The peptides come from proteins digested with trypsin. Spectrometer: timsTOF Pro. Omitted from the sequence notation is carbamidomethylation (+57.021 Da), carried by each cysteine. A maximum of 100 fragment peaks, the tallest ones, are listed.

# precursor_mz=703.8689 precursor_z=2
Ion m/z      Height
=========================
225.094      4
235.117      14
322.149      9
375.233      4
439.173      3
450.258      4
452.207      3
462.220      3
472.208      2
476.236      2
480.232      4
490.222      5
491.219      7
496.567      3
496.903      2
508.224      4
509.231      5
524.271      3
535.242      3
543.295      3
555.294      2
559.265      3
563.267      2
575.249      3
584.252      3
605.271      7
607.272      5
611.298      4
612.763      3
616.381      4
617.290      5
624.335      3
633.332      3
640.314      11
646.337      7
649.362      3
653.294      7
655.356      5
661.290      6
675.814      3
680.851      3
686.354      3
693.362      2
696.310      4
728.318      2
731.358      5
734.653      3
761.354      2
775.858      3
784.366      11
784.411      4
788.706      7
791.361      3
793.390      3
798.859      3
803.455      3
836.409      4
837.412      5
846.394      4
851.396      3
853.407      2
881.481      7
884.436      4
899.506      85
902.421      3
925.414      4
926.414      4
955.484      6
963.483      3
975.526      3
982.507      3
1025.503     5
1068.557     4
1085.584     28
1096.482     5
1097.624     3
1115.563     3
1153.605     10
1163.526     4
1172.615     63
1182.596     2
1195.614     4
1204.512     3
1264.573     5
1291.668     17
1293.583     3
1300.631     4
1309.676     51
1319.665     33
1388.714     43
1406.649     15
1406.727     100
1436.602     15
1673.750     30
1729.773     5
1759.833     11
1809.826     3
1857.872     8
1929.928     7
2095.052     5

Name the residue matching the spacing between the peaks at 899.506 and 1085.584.
With a residue mass of 186.079, tryptophan (W) matches the gap of 186.078.

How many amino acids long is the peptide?
Residues: 11.

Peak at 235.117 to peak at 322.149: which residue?
Peak-to-peak difference 87.032; matches serine (S), residue mass 87.032.

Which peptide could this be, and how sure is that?
PHSWPWQISLR
Conf.: 0.85
Other contenders: something else (0.15)

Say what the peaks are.
235.12  b2
322.15  b3
375.23  y3
450.26  y7++
480.23  a4
490.22  b4-H2O
508.22  b4
543.30  y8++
616.38  y5
646.34  y10-H2O++
791.36  b6
899.51  y7
1068.56  y8-NH3
1085.58  y8
1172.62  y9
1291.67  y10-H2O
1309.68  y10
1406.73  precursor

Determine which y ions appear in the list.
y3, y5, y7, y8, y9 and y10.

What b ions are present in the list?
b2, b3, b4 and b6.